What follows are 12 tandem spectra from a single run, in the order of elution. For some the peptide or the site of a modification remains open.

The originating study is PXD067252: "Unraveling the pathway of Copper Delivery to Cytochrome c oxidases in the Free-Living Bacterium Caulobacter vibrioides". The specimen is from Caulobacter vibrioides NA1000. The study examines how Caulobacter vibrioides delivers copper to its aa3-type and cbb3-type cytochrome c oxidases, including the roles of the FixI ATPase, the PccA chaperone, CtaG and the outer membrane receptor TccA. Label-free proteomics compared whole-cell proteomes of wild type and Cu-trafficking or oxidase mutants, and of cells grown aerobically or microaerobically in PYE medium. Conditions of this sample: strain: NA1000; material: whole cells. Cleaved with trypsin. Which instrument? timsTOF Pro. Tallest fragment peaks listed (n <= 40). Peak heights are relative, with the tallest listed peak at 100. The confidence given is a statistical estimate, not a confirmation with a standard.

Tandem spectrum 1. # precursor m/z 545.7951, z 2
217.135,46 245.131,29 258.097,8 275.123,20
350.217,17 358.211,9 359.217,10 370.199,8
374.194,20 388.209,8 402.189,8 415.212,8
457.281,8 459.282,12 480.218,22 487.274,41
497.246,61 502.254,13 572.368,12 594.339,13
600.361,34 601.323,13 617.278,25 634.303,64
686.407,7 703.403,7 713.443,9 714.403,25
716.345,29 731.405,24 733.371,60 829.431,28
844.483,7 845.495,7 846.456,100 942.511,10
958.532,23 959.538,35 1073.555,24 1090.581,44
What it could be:
1. MIIVHHLNN (confident, 99%)
Formula: C48H79N15O12S; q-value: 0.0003; Source protein: glutathione transferase (CCNA_02936, A0A0H3CAC6); Termini: one end was not made by the enzyme
Matched peaks: {"a2": 217.135, "b2": 245.131, "internal-HH": 275.123, "internal-IVH": 350.217, "b3": 358.211, "internal-VHH": 374.194, "internal-HHL": 388.209, "y7-NH3 2+": 415.212, "b4": 457.281, "y4-NH3": 480.218, "internal-IVHH": 487.274, "y4": 497.246, "internal-HHLN": 502.254, "b5": 594.339, "y5-NH3": 617.278, "y5": 634.303, "a6": 703.403, "y6-NH3": 716.345, "b6": 731.405, "y6": 733.371, "y7-NH3": 829.431, "b7": 844.483, "y7": 846.456, "y8-NH3": 942.511, "b8": 958.532, "y8": 959.538, "precursor": 1090.581}

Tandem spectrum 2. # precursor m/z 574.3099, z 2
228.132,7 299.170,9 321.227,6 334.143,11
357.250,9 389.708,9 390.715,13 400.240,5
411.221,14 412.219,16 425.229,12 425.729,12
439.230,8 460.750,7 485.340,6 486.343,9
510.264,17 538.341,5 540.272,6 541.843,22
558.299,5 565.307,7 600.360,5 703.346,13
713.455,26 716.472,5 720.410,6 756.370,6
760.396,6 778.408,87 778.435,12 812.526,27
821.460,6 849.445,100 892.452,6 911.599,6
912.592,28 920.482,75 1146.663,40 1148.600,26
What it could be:
1. GAVAAGT(-18.01)NITYK (doubtful, 35%)
Matched peaks: {"b3": 228.132, "b4": 299.170, "y7 2+": 389.708, "y3": 411.221, "internal-T(-18.01)NIT": 412.219, "y8 2+": 425.229, "y8 2+ 13C": 425.729, "y9 2+": 460.750, "b7": 510.264, "precursor-H2O 2+": 565.307, "y7-H2O": 760.396, "y7": 778.408, "y8": 849.445, "y9": 920.482}

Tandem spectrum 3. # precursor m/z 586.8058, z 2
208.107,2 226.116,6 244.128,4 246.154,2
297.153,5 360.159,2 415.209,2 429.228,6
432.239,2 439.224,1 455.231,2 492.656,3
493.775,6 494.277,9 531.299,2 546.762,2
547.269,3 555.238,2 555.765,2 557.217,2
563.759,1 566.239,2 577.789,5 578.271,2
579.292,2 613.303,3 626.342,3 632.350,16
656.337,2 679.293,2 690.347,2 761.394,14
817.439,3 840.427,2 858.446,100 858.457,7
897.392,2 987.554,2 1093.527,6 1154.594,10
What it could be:
1. ADKPETVWAR (confident, 99%)
Formula: C52H81N15O16; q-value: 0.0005; Source protein: Cyclic di-GMP effector protein PopA (popA, A0A0H3C8I4); Termini: one end was not made by the enzyme
Matched peaks: {"internal-DK": 244.128, "y2": 246.154, "b3-H2O": 297.153, "y3-NH3": 415.209, "y3": 432.239, "b8-H2O 2+": 455.231, "y8 2+": 493.775, "y4": 531.299, "y5": 632.350, "y6": 761.394, "y7-H2O": 840.427, "y7": 858.446}

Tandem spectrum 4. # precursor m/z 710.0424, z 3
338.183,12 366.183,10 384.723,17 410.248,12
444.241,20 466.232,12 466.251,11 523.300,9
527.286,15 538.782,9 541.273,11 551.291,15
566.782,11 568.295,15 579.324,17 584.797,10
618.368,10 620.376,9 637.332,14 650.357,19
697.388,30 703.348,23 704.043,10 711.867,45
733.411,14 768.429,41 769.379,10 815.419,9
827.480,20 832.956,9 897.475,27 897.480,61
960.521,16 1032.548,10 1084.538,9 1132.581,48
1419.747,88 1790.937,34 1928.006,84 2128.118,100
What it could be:
1. TVHGALAT(-18.01)LNDGVEAPRPAEK (fairly confident, 85%)
Formula: C92H150N28O30; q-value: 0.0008; Source protein: ROS/MUCR transcriptional regulator (CCNA_01418, A0A0H3C7B0)
Matched peaks: {"b3": 338.183, "y7 2+": 384.723, "y4": 444.241, "b5": 466.232, "y10 2+": 527.286, "internal-PRPAE": 551.291, "b12 2+": 566.782, "b6": 579.324, "y11 2+": 584.797, "b7": 650.357, "y6": 697.388, "precursor-H2O 3+": 704.043, "b8": 733.411, "y7": 768.429, "y8": 897.480, "b10": 960.521, "b12": 1132.581, "y18": 1790.937, "y19": 1928.006, "precursor": 2128.118}

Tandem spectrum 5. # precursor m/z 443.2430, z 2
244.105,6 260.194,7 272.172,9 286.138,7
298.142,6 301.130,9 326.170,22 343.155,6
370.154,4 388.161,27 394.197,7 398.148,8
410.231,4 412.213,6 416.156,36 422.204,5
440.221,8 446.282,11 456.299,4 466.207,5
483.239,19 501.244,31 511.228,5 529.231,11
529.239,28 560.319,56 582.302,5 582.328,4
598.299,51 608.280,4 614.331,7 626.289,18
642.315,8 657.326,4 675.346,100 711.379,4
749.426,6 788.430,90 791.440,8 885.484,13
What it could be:
1. PLDGGWIK (confident, 98%)
Formula: C42H64N10O11; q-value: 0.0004; Source protein: DUF1318 domain-containing protein (CCNA_03667, A0A0H3CDZ2)
Matched peaks: {"y2": 260.194, "internal-LDG": 286.138, "internal-GGW": 301.130, "b3": 326.170, "internal-DGGW": 416.156, "b5-H2O": 422.204, "b5": 440.221, "y3": 446.282, "y5": 560.319, "a6": 598.299, "b6-H2O": 608.280, "b6": 626.289, "y6-H2O": 657.326, "y6": 675.346, "y7": 788.430, "precursor": 885.484}

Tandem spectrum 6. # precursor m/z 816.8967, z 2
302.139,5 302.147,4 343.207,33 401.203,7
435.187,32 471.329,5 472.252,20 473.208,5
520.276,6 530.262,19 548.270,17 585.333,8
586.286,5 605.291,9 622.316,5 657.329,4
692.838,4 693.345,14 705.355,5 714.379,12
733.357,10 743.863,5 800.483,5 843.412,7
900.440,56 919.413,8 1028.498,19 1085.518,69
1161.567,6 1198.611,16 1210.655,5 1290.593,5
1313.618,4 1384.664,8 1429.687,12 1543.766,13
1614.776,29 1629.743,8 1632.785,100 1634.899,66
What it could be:
1. FTADLGQGEEIEPAR (confident, 99%)
Formula: C70H109N19O26; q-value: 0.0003; Source protein: Argininosuccinate synthase (argG, B8GXL9); Termini: one end was not made by the enzyme
Matched peaks: {"b3-H2O": 302.147, "y3": 343.207, "internal-TADL": 401.203, "b4": 435.187, "y4": 472.252, "a5": 520.276, "b5-H2O": 530.262, "b5": 548.270, "y5": 585.333, "b6": 605.291, "y12 2+": 657.329, "y13 2+": 692.838, "a7": 705.355, "y6": 714.379, "b7": 733.357, "y7": 843.412, "y8": 900.440, "b9": 919.413, "y9": 1028.498, "y10": 1085.518, "y11": 1198.611, "b12": 1290.593, "y12": 1313.618, "y13": 1384.664, "precursor": 1632.785}

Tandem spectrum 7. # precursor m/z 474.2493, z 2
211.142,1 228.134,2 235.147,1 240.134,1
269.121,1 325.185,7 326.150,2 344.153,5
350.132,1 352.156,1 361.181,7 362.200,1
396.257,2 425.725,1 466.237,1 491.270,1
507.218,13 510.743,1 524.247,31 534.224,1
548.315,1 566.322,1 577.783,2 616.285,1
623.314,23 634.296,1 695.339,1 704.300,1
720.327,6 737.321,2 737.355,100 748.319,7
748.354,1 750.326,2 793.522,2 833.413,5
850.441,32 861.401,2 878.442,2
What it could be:
1. PINVYGER (confident, 99%)
Formula: C42H66N12O13; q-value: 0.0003; Source protein: Bifunctional protein PutA (putA, A0A0H3C5Q1); Termini: one end was not made by the enzyme
Matched peaks: {"b2": 211.142, "internal-IN": 228.134, "b3": 325.185, "y3-NH3": 344.153, "internal-YGE": 350.132, "y3": 361.181, "y7 2+": 425.725, "y4-NH3": 507.218, "y4": 524.247, "y5": 623.314, "y6-NH3": 720.327, "y6": 737.355, "y7-NH3": 833.413, "y7": 850.441}

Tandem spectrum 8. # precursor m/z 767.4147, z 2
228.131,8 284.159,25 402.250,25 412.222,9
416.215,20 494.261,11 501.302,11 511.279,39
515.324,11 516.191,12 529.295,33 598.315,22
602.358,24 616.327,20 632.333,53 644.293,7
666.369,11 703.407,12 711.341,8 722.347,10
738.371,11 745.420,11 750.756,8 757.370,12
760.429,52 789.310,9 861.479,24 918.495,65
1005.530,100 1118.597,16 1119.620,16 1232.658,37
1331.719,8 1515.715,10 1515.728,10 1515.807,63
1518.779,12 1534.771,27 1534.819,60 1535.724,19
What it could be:
1. TTVNLSGTGTSLGIGR (confident, 99%)
Formula: C63H112N20O24; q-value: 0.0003; Source protein: S-layer protein (rsaA, P35828); Termini: one end was not made by the enzyme
Matched peaks: {"internal-NL": 228.131, "b3-H2O": 284.159, "y4": 402.250, "b4": 416.215, "y11-H2O 2+": 494.261, "a5": 501.302, "b5-H2O": 511.279, "y5": 515.324, "b5": 529.295, "b6-H2O": 598.315, "y6": 602.358, "b6": 616.327, "y14 2+": 666.369, "y7": 703.407, "b8-NH3": 757.370, "y8": 760.429, "y9": 861.479, "y10": 918.495, "y11": 1005.530, "y12": 1118.597, "y13": 1232.658, "y14": 1331.719}

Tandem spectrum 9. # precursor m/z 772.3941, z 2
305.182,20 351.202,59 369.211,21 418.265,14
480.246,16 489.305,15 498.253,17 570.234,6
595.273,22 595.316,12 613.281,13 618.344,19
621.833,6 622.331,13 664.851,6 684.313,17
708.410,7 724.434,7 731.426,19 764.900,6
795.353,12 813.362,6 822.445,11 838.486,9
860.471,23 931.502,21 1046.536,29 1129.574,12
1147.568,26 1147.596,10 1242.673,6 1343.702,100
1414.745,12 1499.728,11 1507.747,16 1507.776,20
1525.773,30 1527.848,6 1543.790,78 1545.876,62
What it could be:
1. EATLT(-18.01)DAEIEALSAK (tentative, 40%)
2. EAT(-18.01)LTDAEIEALSAK (doubtful, 35%)
Positional isomers that this scan does not fully resolve.
Matched peaks for the first candidate: {"y3": 305.182, "internal-ATLT(-18.01)": 369.211, "y4": 418.265, "b5-H2O": 480.246, "y5": 489.305, "b5": 498.253, "b6-H2O": 595.273, "b6": 613.281, "y6": 618.344, "y12 2+": 621.833, "b7": 684.313, "y7": 731.426, "b8-H2O": 795.353, "b8": 813.362, "y8": 860.471, "y9": 931.502, "y10": 1046.536, "y11": 1129.574, "y12": 1242.673, "y13": 1343.702, "y14": 1414.745, "precursor": 1543.790}

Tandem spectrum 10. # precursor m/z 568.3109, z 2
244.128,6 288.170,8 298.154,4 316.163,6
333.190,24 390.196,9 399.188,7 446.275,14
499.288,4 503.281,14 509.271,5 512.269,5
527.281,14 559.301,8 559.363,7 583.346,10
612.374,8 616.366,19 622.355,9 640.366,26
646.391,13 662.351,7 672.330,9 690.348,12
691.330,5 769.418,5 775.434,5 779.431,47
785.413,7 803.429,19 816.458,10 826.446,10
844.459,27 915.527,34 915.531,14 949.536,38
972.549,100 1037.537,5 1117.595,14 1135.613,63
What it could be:
1. YGVT(-18.01)SSLIWK (tentative, 50%)
2. YGVTS(-18.01)SLIWK (doubtful, 35%)
Positional isomers that this scan does not fully resolve.
Source protein: TonB-dependent receptor (CCNA_00210, A0A0H3C4Q2)
Matched peaks for the first candidate: {"y2-NH3": 316.163, "y2": 333.190, "y3": 446.275, "precursor-H2O 2+": 559.301, "y4": 559.363, "y5": 646.391, "a7": 662.351, "b7-H2O": 672.330, "b7": 690.348, "a8": 775.434, "b8-H2O": 785.413, "b8": 803.429, "y7": 816.458, "y8": 915.531, "y9": 972.549, "precursor": 1135.613}

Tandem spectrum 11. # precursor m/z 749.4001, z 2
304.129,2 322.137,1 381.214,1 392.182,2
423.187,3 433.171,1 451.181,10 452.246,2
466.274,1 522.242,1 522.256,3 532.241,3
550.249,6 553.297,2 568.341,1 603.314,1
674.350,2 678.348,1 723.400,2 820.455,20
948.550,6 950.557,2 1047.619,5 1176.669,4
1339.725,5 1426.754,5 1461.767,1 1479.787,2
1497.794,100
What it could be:
1. ASYEVKPGLTAYAK (confident, 99%)
Formula: C69H108N16O21; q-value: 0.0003; Source protein: TonB-dependent receptor (CCNA_02910, A0A0H3CBS1); Termini: one end was not made by the enzyme
Matched peaks: {"b3-H2O": 304.129, "b3": 322.137, "y3": 381.214, "internal-YEV": 392.182, "a4": 423.187, "b4-H2O": 433.171, "b4": 451.181, "y4": 452.246, "a5": 522.256, "b5-H2O": 532.241, "b5": 550.249, "y5": 553.297, "internal-PGLTAY": 603.314, "b6": 678.348, "y7": 723.400, "y8": 820.455, "y9": 948.550, "y10": 1047.619, "y11": 1176.669, "y12": 1339.725, "y13": 1426.754, "precursor": 1497.794}

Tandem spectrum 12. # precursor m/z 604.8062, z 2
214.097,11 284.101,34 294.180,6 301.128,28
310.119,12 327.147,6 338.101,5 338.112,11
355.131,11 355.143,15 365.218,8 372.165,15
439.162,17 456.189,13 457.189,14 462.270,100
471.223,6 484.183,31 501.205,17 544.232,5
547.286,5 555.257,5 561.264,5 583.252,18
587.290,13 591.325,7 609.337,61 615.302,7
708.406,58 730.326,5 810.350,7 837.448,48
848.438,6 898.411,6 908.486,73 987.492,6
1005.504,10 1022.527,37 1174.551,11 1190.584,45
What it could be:
1. WNAEVFPAFK (confident, 99%)
Formula: C60H81N13O14; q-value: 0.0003; Source protein: Thiol:disulfide interchange protein dsbA (CCNA_00379, A0A0H3C562); Termini: one end was not made by the enzyme
Matched peaks: {"b2-NH3": 284.101, "y2": 294.180, "b2": 301.128, "b3-NH3": 355.143, "y3": 365.218, "b3": 372.165, "y4": 462.270, "b4-NH3": 484.183, "b4": 501.205, "b5-NH3": 583.252, "y5": 609.337, "y6": 708.406, "y7": 837.448, "b8-NH3": 898.411, "y8": 908.486, "y9-NH3": 1005.504, "y9": 1022.527}